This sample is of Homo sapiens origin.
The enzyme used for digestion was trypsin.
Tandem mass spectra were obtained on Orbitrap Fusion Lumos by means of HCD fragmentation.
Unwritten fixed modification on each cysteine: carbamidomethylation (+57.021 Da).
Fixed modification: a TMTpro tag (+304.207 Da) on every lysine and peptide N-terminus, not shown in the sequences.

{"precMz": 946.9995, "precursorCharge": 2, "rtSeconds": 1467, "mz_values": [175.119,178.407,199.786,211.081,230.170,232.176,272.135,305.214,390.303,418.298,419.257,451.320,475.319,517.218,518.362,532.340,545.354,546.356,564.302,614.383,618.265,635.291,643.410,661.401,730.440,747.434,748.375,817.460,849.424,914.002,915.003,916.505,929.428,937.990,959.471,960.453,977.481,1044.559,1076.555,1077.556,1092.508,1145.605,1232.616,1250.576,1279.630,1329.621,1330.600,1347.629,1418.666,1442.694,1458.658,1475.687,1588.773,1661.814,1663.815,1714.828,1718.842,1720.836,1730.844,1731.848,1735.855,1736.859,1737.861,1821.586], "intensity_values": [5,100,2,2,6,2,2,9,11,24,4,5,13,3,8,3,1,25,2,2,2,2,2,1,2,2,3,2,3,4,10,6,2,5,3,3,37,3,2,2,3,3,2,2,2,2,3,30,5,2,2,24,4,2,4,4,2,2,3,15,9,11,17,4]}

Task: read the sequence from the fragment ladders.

The uncharged mass of the precursor at m/z 946.9995 (2+) is 1891.984 Da.

Starting from water plus a proton (19.018), the y series reads from the C-terminus:
y1 175.119: +156.101 = R
y? 635.291: +460.172 = residues not identified by this step
y? 748.375: +113.084 = L/I
y? 849.424: +101.049 = T
y? 977.481: +128.057 = Q
y? 1092.508: +115.027 = D
y? 1250.576: +158.068 = perhaps A + S, or G + T (order unknown)
y? 1347.629: +97.053 = P
y? 1418.666: +71.037 = A
y? 1475.687: +57.021 = G
From the last y ion up to MH+: 417.30 = L/I with the terminal +304.21

The b series is read from the N-terminus and starts from a proton (1.007):
b1 418.298: +417.291 = L/I with the terminal +304.21
b2 475.319: +57.021 = G
b3 546.356: +71.037 = A
b4 643.410: +97.054 = P
b5 730.440: +87.030 = S
b? 916.505: +186.065 = perhaps W, or A + D, or E + G (order unknown)
b? 1044.559: +128.054 = Q
b? 1145.605: +101.046 = T

From b 730.440, y 1092.508 and the neutral mass: 71.05 = A

That gives LGAPSADQTL<460.172>R; these steps do not settle the rest. I and L are not distinguished.

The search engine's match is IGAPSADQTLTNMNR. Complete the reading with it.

- TNMN: calculated 460.174, observed 460.172
The peptide's calculated mass is 1891.975 Da.

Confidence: 99%
Fragment assignments: 977.481 is y8+ | 1347.629 is y12+ | 546.356 is b3+ | 1475.687 is y14+ | 418.298 is b1+ | 475.319 is b2+ | 390.303 is a1+ | 305.214 is whole tag | 518.362 is a3+ | 916.505 is b7+ | 937.990 is parent-H2O++ | 175.119 is y1+ | 1418.666 is y13+ | 517.218 is y4-NH3+ | 1044.559 is b8+ | 1145.605 is b9+ | 1092.508 is y9+ | 748.375 is y6+ | 849.424 is y7+ | 959.471 is y8-H2O+ | 960.453 is y8-NH3+ | 1330.600 is y12-NH3+ | 635.291 is y5+ | 1329.621 is y12-H2O+ | 272.135 is y2-NH3+ | 643.410 is b4+ | 1250.576 is y11+ | 730.440 is b5+ | 618.265 is y5-NH3+ | 1458.658 is y14-NH3+